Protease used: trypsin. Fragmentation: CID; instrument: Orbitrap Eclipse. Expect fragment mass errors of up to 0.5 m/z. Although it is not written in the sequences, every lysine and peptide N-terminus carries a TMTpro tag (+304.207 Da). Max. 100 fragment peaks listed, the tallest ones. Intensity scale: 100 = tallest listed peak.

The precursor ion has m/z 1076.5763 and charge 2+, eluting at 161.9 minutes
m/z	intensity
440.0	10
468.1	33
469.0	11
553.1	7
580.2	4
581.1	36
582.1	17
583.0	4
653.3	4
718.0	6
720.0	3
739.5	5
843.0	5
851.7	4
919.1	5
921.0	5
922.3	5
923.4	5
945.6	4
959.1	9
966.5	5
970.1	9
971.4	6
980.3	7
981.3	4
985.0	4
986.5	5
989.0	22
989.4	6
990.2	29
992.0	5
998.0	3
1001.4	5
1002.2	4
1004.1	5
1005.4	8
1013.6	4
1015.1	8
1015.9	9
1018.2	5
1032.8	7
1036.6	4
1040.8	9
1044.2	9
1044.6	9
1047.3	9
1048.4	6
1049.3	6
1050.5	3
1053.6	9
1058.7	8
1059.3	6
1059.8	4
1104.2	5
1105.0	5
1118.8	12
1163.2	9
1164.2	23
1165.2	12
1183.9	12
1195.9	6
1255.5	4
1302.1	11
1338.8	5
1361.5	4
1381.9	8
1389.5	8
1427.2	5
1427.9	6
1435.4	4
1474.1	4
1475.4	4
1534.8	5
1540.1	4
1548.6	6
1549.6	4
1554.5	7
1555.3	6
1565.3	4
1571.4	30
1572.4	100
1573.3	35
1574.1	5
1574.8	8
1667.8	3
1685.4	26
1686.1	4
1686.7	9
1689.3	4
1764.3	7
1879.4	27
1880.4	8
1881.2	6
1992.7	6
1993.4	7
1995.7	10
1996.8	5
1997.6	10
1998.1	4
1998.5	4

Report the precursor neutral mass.
2151.138 Da. Working: subtract the proton mass 1.00728 from the m/z, then multiply by 2.

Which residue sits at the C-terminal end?
Arginine (R)

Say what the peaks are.
989.4	y_9
1361.5	y_12 +QED
1571.4	y_14 +PL
468.1	b_1 +Y
581.1	b_2 +I
1163.2	b_7
971.4	y_9-H2O
1554.5	y_14-NH3
1667.8	y_15-NH3
440.0	a_1
553.1	a_2
469.0	b_1 13C
582.1	b_2 13C
1555.3	y_14-NH3 13C

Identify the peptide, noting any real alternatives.
YIPLQEDGTISLEDVR
Estimated probability: 0.90

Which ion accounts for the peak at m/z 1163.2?
The identity of the m/z 1163.2 peak is b_7: the first 7 residues (YIPLQED), charge 1+.

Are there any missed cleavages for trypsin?
No missed cleavages.

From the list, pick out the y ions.
y9, y12 and y14.

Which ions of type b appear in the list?
b1, b2 and b7.